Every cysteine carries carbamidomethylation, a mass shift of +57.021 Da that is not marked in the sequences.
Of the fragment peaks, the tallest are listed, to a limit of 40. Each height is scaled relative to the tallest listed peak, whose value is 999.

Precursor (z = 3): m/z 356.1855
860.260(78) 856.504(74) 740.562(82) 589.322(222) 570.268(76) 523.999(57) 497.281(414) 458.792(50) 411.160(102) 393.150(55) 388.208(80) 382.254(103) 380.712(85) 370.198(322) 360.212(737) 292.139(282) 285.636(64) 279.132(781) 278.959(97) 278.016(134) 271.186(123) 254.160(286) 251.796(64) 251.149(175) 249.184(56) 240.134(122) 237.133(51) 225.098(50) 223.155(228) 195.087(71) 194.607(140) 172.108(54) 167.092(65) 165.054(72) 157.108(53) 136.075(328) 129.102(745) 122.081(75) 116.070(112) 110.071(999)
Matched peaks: imm H = 110.071, imm Y = 136.075, b2-NH3 = 237.133, b2 = 254.160, y2 = 279.132, y5++ = 285.636, int PGH = 292.139, b3 = 382.254, b4 = 497.281, y5 = 570.268
Ranking:
1) RPKDPGHPY	very strong
PTMs: none
Chemical formula: C48H71N15O13
Theoretical neutral mass: 1065.5356 Da
Precursor mass error: -0.8 ppm
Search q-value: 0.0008
Stretches of unproven order: R1-P2, P5-H7, P8-Y9

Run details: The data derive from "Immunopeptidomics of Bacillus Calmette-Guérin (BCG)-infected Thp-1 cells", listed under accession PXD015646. The study looks for mycobacterial peptides presented by HLA molecules on THP-1 macrophages infected with BCG, to find new tuberculosis vaccine antigens. HLA class I (W6/32) peptides were eluted from infected cells under several conditions (live or heat-killed BCG, with or without IFN-gamma plus anti-IL10, harvested at 1 or 7 days). Each sample was split into two HPLC fraction pools. Sample details: organism: Homo sapiens infected with Mycobacterium bovis BCG; strain: THP-1; material: macrophage-like cells (PMA-differentiated); treatment: infection with BCG-GFP; extract: HLA class I-bound peptides (W6/32 immunoprecipitation); fraction: pooled odd HPLC fractions. Take into account that no protease digestion was applied to these peptides. The experiment used Orbitrap Fusion Lumos as its mass spectrometer.